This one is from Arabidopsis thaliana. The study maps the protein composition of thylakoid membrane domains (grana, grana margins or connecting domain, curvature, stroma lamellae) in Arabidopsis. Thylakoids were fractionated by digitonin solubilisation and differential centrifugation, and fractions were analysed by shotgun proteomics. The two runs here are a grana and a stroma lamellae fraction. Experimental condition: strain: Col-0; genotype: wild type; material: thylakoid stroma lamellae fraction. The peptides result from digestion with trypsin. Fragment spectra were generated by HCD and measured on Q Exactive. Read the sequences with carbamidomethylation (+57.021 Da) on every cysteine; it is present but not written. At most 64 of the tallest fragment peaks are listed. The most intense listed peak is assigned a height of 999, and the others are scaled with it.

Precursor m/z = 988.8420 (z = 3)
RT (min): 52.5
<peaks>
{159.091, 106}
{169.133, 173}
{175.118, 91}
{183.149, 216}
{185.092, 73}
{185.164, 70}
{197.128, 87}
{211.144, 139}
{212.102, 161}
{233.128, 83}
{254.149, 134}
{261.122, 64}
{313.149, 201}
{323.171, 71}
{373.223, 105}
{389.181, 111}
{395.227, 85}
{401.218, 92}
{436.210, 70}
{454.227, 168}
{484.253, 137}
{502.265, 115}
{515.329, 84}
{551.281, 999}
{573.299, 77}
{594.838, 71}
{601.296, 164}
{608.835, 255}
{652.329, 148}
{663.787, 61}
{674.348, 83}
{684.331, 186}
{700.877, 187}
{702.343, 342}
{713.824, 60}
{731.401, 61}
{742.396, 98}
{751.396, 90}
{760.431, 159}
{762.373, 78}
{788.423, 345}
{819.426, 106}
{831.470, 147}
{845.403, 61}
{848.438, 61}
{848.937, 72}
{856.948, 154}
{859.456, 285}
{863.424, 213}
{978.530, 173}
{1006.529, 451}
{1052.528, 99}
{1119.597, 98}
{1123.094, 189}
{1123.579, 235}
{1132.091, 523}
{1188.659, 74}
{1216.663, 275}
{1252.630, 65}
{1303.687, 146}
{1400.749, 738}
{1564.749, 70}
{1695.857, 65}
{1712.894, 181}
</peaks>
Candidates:
- EAPVGFTPPQLDPNTPSPIFAGS[Formyl]TGGLLR (0.65)
- EAPVGFTPPQLDPNTPSPIFAGST[Formyl]GGLLR (0.20)
The peaks do not settle the modification site.
Neutral mass: 2963.504 Da
Explained peaks, assuming the first:
y1: 175.118
y5: 515.329
y7: 731.401
y8: 788.423
y9: 859.456
y10: 1006.529
y12: 1216.663
y12^2: 608.835
y13: 1303.687
y14: 1400.749
y14^2: 700.877
y15^2: 751.396
y17: 1712.894
y17^2: 856.948
y22^2: 1132.091
b5: 454.227
b6: 601.296
b7: 702.343
b12: 1252.630
b15: 1564.749
y15-18^2: 742.396
y17-17: 1695.857
y17-17^2: 848.438
y22-17^2: 1123.579
b7-18: 684.331
a6: 573.299
a7: 674.348
int PV-28: 169.133
int PI-28: 183.149
int PS: 185.092
int PV: 197.128
int PI: 211.144
int PN: 212.102
int PVG: 254.149
int PNT: 313.149
int PPQ: 323.171
int PSPI: 395.227
int PVGF: 401.218
int PVGFT: 502.265
int PPQLD: 551.281
y17-17^2 M+1: 848.937